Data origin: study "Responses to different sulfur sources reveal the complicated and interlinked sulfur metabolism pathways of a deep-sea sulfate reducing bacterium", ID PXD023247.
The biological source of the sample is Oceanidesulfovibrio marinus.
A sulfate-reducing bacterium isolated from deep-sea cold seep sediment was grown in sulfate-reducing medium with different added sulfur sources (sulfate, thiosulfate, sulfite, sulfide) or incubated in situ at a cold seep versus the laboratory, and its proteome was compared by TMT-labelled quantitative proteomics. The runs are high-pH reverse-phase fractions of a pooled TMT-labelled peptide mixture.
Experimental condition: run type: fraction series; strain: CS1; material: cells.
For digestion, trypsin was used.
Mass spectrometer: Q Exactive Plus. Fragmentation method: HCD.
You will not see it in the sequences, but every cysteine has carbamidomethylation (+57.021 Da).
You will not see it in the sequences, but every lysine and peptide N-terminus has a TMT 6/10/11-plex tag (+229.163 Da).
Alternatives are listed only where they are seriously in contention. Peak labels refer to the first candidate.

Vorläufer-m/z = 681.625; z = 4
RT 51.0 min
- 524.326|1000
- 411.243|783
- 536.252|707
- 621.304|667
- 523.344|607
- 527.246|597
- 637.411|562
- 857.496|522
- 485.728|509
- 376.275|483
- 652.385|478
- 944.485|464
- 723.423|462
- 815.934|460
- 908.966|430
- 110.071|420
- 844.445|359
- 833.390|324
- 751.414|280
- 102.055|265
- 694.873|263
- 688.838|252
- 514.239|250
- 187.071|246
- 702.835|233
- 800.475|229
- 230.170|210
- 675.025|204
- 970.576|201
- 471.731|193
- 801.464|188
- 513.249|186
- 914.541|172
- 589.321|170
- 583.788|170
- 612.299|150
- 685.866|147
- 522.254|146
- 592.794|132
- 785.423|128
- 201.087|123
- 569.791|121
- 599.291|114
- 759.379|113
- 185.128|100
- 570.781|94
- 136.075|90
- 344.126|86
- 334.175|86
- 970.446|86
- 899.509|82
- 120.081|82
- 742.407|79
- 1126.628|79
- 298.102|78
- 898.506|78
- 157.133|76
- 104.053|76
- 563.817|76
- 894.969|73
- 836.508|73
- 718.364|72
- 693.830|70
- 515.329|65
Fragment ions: 376.275 = y1 +K; 523.344 = y2 +F; 652.385 = y3 +E; 723.423 = y4 +A; 836.508 = y5 +L; 694.873 = b10++; 751.414 = b11++ +L; 815.934 = b12++ +E; 844.445 = b13++ +G; 908.966 = b14++ +E; 944.485 = b15++ +A; 685.866 = b10-H2O++; 742.407 = b11-H2O++; 102.055 = immonium E; 120.081 = immonium F; 230.170 = whole tag
Interpretation: EARPEVQFTTLEGEALAEFK
Posterior probability: 99%
Calculated monoisotopic mass: 2722.4583 Da
Share of listed intensity explained: 32%
Cleavages seen: 10 of 19
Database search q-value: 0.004
Source protein: C4-dicarboxylate ABC transporter substrate-binding protein (DQK91_04470, A0A6P1ZK02)
Protein's organism: Oceanidesulfovibrio marinus
Precursor neutral mass: 2722.471 Da